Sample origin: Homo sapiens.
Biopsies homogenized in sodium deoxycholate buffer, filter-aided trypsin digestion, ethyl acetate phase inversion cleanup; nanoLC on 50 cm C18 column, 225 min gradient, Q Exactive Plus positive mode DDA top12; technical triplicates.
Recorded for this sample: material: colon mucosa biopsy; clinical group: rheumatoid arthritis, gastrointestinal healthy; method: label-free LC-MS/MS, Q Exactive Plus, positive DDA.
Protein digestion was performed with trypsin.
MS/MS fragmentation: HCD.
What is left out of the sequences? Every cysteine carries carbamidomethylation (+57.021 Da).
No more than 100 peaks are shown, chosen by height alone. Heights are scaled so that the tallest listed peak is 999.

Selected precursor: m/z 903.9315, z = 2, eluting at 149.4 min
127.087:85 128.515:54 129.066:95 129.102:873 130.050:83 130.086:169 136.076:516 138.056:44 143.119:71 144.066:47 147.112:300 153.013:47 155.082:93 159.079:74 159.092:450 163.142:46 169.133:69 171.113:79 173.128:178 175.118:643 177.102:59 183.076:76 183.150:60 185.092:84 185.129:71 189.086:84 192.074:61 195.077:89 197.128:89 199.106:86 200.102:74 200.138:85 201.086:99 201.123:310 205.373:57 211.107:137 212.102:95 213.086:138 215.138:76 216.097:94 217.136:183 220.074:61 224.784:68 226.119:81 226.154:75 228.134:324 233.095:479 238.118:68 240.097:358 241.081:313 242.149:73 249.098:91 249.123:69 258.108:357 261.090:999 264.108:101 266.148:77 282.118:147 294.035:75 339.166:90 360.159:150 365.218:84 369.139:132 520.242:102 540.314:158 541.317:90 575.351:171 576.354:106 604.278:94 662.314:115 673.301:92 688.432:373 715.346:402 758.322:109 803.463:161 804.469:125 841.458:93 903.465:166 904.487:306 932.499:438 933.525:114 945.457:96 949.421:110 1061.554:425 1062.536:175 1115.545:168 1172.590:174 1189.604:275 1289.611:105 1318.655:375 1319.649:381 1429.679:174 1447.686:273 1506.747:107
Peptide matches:
#1 MEVQEQEEDISSLIR selected as M+1: 0.55
#2 MEVQ(deam)EQEEDISSLIR: 0.35
Deamidation and a 13C precursor both add about 1 Da.
Taxon: Homo sapiens
Observed mass: 1805.848 Da (M+1 peak)
Fragment matches under the best match: 175.12 -> y1; 575.35 -> y5; 688.43 -> y6; 803.46 -> y7; 932.50 -> y8; 1061.55 -> y9; 1189.60 -> y10; 1318.66 -> y11; 261.09 -> b2; 360.16 -> b3; 1172.59 -> y10-NH3; 1429.68 -> y12-NH3; 715.35 -> y12-NH3²⁺; 233.10 -> a2; 576.35 -> y5+i; 804.47 -> y7+i; 1319.65 -> y11+i